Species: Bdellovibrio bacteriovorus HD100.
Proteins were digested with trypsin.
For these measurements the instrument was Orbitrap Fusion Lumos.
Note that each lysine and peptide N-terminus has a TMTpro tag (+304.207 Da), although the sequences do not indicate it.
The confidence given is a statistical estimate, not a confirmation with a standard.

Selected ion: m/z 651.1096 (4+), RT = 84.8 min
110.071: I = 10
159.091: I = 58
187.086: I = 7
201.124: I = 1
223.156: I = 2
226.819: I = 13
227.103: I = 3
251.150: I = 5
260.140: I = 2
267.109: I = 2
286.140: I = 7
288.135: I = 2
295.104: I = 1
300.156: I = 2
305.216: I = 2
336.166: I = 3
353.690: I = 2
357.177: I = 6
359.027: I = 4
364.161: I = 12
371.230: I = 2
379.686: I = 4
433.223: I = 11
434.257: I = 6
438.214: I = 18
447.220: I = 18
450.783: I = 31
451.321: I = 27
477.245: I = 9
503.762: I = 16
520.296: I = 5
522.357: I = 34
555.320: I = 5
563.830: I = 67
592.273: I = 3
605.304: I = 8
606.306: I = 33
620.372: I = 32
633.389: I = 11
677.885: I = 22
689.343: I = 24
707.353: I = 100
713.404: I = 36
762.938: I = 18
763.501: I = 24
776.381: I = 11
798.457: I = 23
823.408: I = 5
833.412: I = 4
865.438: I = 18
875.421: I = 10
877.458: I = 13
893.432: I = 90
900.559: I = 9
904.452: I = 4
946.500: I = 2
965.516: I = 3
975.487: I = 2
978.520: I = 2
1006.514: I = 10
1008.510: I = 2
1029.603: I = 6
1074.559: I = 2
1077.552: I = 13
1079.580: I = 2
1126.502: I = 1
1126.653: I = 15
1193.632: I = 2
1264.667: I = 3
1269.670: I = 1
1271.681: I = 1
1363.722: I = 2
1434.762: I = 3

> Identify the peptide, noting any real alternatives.
  EGDTWLAVADLPEHLQAK, probability 0.99

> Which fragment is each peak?
110.07 imm(H), 159.09 imm(W), 223.16 internal HL-CO, 227.10 internal PE, 251.15 internal HL, 260.14 internal TW-CO, 267.11 internal EH, 286.14 internal VAD, 288.14 internal TW, 300.16 internal ADL, 305.22 whole tag, 357.18 internal AVAD, 364.16 internal PEH, 434.26 b1, 450.78 y5(2+), 451.32 y1, 477.25 internal LPEH, 522.36 y2, 555.32 y7-NH3(2+), 563.83 y7(2+), 605.30 internal PEHLQ, 606.31 b3, 620.37 y8(2+), 633.39 y3-NH3, 677.89 y9(2+), 689.34 b4-H2O, 707.35 b4, 713.40 y10(2+), 762.94 y11(2+), 763.50 y4, 798.46 y12(2+), 865.44 a5, 875.42 b5-H2O, 893.43 b5, 900.56 y5, 978.52 a6, 1006.51 b6, 1029.60 y6, 1077.55 b7, 1126.65 y7

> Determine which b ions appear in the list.
b1, b3, b4, b5, b6 and b7.